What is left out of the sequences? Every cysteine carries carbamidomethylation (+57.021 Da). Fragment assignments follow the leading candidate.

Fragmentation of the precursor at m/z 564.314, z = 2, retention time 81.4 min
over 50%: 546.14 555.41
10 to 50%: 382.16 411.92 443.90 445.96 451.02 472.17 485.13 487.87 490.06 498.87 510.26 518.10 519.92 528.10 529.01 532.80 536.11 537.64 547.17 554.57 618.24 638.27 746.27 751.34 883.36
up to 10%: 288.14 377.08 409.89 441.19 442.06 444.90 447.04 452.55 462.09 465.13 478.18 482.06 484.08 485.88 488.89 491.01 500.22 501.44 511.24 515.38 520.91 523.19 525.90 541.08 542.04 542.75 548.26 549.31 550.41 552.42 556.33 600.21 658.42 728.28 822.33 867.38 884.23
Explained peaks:
y(3) 382.16
y(5) 510.26
y(6) 638.27
y(7) 751.34
y(8) 822.33
y(8)++ 411.92
b(4) 377.08
b(6) 618.24
b(8) 746.27
b(9) 883.36
b(10)++ 498.87
y(10)-H2O++ 519.92
b(3)-H2O 288.14
b(5)-H2O 472.17
b(6)-H2O 600.21
b(8)-H2O 728.28
precursor-H2O++ 555.41
y(5) isotope 511.24
b(9) isotope 884.23
Call: ASFALQGAHLL (secure)
Modifications: none
Formula: C52H82N14O14
Monoisotopic mass: 1126.6135 Da
Backbone bonds with an ion: 7 of 10
Protein: Putative glucose-6-phosphate 1-epimerase (yeaD, P39173)
Protein positions: 38-48
Specificity: one end was not made by the enzyme
Stretches of unproven order: A1-F3, G7-A8

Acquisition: The origin of the sample is Escherichia coli. Sample details: method: C18 nanoLC, Orbitrap Fusion Lumos, positive mode, DDA CID. Peptides were produced with trypsin as the protease. Fragmentation was carried out by CID. The fragment scans are low resolution (about ±0.5 m/z).